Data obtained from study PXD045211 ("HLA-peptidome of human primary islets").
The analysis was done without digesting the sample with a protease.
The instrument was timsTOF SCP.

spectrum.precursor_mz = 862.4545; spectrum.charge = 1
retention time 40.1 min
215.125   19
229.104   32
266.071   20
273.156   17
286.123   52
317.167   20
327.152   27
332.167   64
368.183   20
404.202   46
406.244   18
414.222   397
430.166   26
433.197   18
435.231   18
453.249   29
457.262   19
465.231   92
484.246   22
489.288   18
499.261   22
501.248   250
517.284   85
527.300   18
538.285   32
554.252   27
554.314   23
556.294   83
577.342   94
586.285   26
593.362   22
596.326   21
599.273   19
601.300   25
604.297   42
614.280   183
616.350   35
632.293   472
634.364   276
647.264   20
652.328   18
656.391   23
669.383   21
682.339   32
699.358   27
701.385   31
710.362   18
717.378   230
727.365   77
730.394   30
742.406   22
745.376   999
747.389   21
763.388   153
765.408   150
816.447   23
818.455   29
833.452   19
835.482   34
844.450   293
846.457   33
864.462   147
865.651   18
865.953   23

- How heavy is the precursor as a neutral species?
  Using (m/z − 1.00728) × 1, the mass is 861.447 Da.

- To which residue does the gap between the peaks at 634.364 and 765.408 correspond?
  The step is 131.044; methionine (M) has residue mass 131.040 and matches it.

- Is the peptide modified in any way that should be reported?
  No modifications to list.

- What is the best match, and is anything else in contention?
  PMGKSMLV
Match confidence: 99%
Alternatives: none

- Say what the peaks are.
  y5 577.34
y6 634.36
y7 765.41
b2 229.10
b3 286.12
b4 414.22
b5 501.25
b6 632.29
b7 745.38
y6-H2O 616.35
y7-H2O 747.39
b6-H2O 614.28
b7-H2O 727.37
a6 604.30
a7 717.38
p-H2O 844.45
GKS internal 273.16
MGK internal 317.17
SML internal 332.17
MGKS internal 404.20